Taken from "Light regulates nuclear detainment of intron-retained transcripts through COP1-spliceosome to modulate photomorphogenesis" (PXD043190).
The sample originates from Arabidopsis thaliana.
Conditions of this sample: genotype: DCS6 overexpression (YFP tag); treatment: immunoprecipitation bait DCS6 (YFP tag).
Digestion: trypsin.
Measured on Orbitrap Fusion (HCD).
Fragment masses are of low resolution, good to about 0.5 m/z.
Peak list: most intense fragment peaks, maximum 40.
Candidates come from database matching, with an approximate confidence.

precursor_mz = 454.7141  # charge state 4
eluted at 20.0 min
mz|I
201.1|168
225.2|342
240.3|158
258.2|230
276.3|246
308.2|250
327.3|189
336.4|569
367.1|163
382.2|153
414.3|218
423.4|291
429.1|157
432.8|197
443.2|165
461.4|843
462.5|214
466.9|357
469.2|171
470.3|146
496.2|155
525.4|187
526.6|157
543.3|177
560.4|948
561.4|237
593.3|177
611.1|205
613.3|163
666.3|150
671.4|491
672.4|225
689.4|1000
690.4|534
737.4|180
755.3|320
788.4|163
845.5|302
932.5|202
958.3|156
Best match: AASHEDSGESGVEVGKEK - near certain
Chemical formula: C73H118N22O32
Mass error: -0.5 ppm
Backbone bonds with an ion: 11 of 17
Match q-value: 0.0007
Neutral mass: 1814.827 Da
Fragment assignments: 258.2: y2-H2O, 276.3: y2, 367.1: b4, 423.4: y8(2+), 461.4: y4, 462.5: y4 iso1, 466.9: y9(2+), 496.2: b5, 560.4: y5, 561.4: y5 iso1, 593.3: b6-H2O, 611.1: b6, 671.4: y6-H2O, 689.4: y6, 690.4: y6 iso1, 737.4: b8-H2O, 755.3: b8, 788.4: y7, 845.5: y8, 932.5: y9